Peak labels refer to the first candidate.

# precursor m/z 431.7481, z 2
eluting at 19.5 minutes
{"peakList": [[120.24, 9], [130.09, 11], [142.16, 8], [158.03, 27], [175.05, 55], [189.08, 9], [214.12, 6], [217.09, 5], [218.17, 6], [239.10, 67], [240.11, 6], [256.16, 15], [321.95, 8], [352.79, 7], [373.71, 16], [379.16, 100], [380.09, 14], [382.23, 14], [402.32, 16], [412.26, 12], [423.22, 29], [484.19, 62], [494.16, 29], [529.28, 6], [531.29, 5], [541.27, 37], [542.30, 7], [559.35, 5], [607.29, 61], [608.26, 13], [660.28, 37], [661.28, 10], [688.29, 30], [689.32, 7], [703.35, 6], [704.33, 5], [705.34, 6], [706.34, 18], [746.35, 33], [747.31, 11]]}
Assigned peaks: {"175.05": "y(1)", "379.16": "y(3)", "494.16": "y(4)", "607.29": "y(5)", "382.23": "y(6)²⁺", "256.16": "b(2)", "484.19": "b(4)", "541.27": "b(5)", "688.29": "b(6)", "158.03": "y(1)-NH3", "746.35": "y(6)-NH3", "239.10": "b(2)-NH3", "380.09": "y(3) isotope", "542.30": "b(5) isotope", "608.26": "y(5) isotope", "689.32": "b(6) isotope", "747.31": "y(6)-NH3 isotope"}
Likeliest peptide: VRIDGFR (high)
Chemical formula: C38H63N13O10; Precursor error: -0.5 ppm; Matched intensity: 70%; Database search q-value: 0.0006; Precursor neutral mass: 861.482 Da; Order not fixed by the main ion series: none

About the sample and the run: Digestion of the proteins employed trypsin. The fragmentation method was HCD, and the measurements were made on Orbitrap Fusion. Fragment tolerance: 0.5 m/z.